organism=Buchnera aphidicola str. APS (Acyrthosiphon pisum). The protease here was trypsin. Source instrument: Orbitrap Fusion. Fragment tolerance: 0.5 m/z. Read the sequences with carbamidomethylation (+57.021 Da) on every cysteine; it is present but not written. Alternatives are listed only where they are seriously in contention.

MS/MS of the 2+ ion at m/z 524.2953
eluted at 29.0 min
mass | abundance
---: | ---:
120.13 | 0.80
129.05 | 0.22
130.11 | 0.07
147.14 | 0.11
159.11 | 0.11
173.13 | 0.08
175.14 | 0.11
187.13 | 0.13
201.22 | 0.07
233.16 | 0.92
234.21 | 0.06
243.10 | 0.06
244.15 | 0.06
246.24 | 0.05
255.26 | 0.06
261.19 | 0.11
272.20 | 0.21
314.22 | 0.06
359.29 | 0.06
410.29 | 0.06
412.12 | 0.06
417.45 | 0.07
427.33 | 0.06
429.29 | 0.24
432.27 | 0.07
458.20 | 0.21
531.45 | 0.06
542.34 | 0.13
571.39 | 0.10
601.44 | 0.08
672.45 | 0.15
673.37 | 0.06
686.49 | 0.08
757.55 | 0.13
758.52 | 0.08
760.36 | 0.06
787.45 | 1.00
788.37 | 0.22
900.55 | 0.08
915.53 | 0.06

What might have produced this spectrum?
FIDANQLVK
Certainty: 99%

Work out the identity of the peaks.
129.05 = y1-H2O+; 147.14 = y1+; 233.16 = a2+; 243.10 = b2-H2O+; 246.24 = y2+; 261.19 = b2+; 359.29 = y3+; 429.29 = b4-H2O+; 601.44 = y5+; 672.45 = y6+; 673.37 = y6+ M+1; 787.45 = y7+; 788.37 = y7+ M+1; 900.55 = y8+